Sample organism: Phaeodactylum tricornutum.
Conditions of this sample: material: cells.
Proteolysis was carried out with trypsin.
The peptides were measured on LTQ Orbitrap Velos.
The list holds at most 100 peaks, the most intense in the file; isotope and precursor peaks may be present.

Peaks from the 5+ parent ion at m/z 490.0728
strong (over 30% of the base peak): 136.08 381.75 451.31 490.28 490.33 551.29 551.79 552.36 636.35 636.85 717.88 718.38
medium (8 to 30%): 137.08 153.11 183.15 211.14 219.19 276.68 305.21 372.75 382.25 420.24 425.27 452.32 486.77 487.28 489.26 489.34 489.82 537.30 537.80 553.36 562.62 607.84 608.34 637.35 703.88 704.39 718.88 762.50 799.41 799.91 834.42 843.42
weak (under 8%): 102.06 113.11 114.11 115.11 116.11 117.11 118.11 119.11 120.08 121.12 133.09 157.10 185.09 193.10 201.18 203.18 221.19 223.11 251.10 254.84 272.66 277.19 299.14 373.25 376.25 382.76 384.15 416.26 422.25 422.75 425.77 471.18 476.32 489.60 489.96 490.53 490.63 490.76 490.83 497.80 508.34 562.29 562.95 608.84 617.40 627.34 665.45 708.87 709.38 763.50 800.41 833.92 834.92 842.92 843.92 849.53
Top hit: [+304.2054]-DGRPIEELGYYSPITK[+304.2054]
Assignment confidence: almost certain
Mods: an iTRAQ 8-plex tag on the N-terminus and an iTRAQ 8-plex tag on K16 | Formula: C97[13C]14H176N26[15N]2O33 | Monoisotopic mass: 2445.3365 Da | Precursor mass error: -3.6 ppm | Explained intensity: 76% | Bonds covered: 12 of 15 | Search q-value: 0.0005 | Protein: Small ribosomal subunit protein bS16c (rps16, Q5D704) | Protein positions: 29-44 | Taxon: Phaeodactylum tricornutum | Stretches of unproven order: G2-I5
Fragment assignments: 136.08 -> imm. Y, 551.29 -> b7(2+), 552.36 -> y2, 636.35 -> b9(2+), 718.38 -> b10(2+) M+1, 551.79 -> b7(2+) M+1, 717.88 -> b10(2+), 636.85 -> b9(2+) M+1, 451.31 -> y1, 381.75 -> y4(2+), 486.77 -> b6(2+), 799.91 -> b11(2+) M+1, 607.84 -> b8(2+), 718.88 -> b10(2+) M+2, 799.41 -> b11(2+), 183.15 -> int PI-28, 637.35 -> b9(2+) M+2, 553.36 -> y2 M+1, 487.28 -> b6(2+) M+1, 762.50 -> y4, 276.68 -> y2(2+), 382.25 -> y4(2+) M+1, 608.34 -> b8(2+) M+1, 425.27 -> y5(2+), 843.42 -> b12(2+) M+1, 452.32 -> y1 M+1, 372.75 -> y4-18(2+), 420.24 -> b1, 834.42 -> b12-17(2+), 211.14 -> int PI, 137.08 -> imm. Y M+1, 800.41 -> b11(2+) M+2, 422.25 -> b5(2+), 665.45 -> y3, 833.92 -> b12-18(2+), 842.92 -> b12(2+), 102.06 -> imm. E, 119.11 -> reporter, 251.10 -> int YS, 849.53 -> y5, 117.11 -> reporter, 157.10 -> int SP-28, 763.50 -> y4 M+1, 384.15 -> int GYY, 118.11 -> reporter, 121.12 -> reporter, 416.26 -> y5-18(2+), 709.38 -> b10-18(2+) M+1, 425.77 -> y5(2+) M+1, 834.92 -> b12-17(2+) M+1, 185.09 -> int SP, 422.75 -> b5(2+) M+1, 113.11 -> reporter, 223.11 -> int YS-28, 627.34 -> b9-18(2+), 843.92 -> b12(2+) M+2, 608.84 -> b8(2+) M+2, 114.11 -> reporter, 115.11 -> reporter, 116.11 -> reporter, 277.19 -> y2(2+) M+1, 471.18 -> int GYYS, 708.87 -> b10-18(2+), 373.25 -> y4-18(2+) M+1, 382.76 -> y4(2+) M+2, 497.80 -> y6-18(2+)